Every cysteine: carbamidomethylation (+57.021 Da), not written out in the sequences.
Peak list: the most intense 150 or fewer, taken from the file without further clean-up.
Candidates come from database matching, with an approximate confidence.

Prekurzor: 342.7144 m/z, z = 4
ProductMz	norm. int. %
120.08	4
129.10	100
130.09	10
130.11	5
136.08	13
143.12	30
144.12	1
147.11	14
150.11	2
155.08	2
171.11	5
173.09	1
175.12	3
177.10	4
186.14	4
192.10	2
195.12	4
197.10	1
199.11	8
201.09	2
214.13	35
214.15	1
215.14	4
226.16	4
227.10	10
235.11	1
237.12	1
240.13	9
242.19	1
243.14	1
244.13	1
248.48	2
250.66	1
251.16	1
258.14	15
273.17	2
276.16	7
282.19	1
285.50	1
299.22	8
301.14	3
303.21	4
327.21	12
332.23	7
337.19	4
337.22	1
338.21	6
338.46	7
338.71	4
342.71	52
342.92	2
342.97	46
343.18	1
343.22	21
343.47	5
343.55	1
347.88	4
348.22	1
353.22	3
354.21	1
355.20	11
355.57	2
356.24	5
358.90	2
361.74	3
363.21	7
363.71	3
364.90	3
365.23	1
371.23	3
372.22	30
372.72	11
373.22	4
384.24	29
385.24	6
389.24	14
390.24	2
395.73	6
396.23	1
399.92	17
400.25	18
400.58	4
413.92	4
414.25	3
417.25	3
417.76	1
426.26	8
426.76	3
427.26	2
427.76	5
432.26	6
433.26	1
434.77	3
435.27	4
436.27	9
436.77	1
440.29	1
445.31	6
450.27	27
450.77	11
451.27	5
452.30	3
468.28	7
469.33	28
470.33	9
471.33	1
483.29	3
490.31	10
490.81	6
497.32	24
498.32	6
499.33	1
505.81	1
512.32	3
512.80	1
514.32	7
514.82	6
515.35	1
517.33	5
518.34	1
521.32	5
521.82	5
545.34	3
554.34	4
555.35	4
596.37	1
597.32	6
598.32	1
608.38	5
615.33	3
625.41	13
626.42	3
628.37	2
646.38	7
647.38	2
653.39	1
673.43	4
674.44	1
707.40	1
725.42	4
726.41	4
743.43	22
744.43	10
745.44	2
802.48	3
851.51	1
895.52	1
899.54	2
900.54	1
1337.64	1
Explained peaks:
- 129.10: y1-H2O
- 130.09: y1-NH3
- 130.11: y1-H2O isotope
- 143.12: internal GL-CO
- 144.12: internal GL-CO isotope
- 147.11: y1
- 171.11: internal GL
- 186.14: a2
- 195.12: y3 2+
- 197.10: b2-NH3
- 199.11: internal PE-CO
- 214.13: b2
- 226.16: internal KP
- 227.10: internal PE
- 242.19: internal LK
- 243.14: internal LE
- 248.48: y6 3+
- 250.66: y4-NH3 2+
- 258.14: y2-H2O
- 276.16: y2
- 299.22: a3
- 327.21: b3
- 337.19: internal KPE-H2O
- 338.21: precursor-H2O 4+
- 338.46: precursor-NH3 4+
- 338.71: precursor-NH3 4+ isotope
- 342.71: precursor 4+
- 342.97: precursor 4+ isotope
- 343.22: precursor 4+ 2nd isotope
- 343.47: precursor 4+ 3rd isotope
- 347.88: y9 3+
- 348.22: y9 3+ isotope
- 355.20: internal KPE
- 356.24: a4
- 361.74: b7 2+
- 363.21: y6-H2O 2+
- 363.71: y6-H2O 2+ isotope
- 364.90: b10 3+
- 365.23: b10 3+ isotope
- 371.23: y3-H2O
- 372.22: y6 2+
- 372.72: y6 2+ isotope
- 373.22: y6 2+ 2nd isotope
- 384.24: b4
- 385.24: b4 isotope
- 389.24: y3
- 390.24: y3 isotope
- 417.25: b8-H2O 2+
- 417.76: b8-H2O 2+ isotope
- 426.26: b8 2+
- 426.76: b8 2+ isotope
- 427.26: b8 2+ 2nd isotope
- 427.76: y7-NH3 2+
- 436.27: y7 2+
- 436.77: y7 2+ isotope
- 468.28: internal LKPE
- 469.33: a5
- 470.33: a5 isotope
- 471.33: a5 2nd isotope
- 483.29: internal KPEK
- 490.31: b9 2+
- 490.81: b9 2+ isotope
- 497.32: b5
- 498.32: b5 isotope
- 499.33: b5 2nd isotope
- 512.32: y9-H2O 2+
- 512.80: y9-NH3 2+
- 517.33: y4
- 518.34: y4 isotope
- 521.32: y9 2+
- 521.82: y9 2+ isotope
- 597.32: internal PEKLE
- 598.32: internal PEKLE isotope
- 625.41: b6
- 626.42: b6 isotope
- 628.37: y5-H2O
- 646.38: y5
- 647.38: y5 isotope
- 725.42: y6-H2O
- 743.43: y6
- 744.43: y6 isotope
- 745.44: y6 2nd isotope
- 851.51: b8
Proposed peptide: RGLGLKPEKLEK, probability 99%
Modified residues: none
Elemental formula: C61H110N18O17
Precursor mass error: -0.8 ppm
Source protein: Lysophosphatidylcholine acyltransferase 1 (LPCAT1, Q8NF37)
Protein positions: 339-350
Species: Homo sapiens
Neutral mass: 1366.828 Da
Stretches of unproven order: R1-G2

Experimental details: Sample species: Homo sapiens. The fragments were produced by HCD.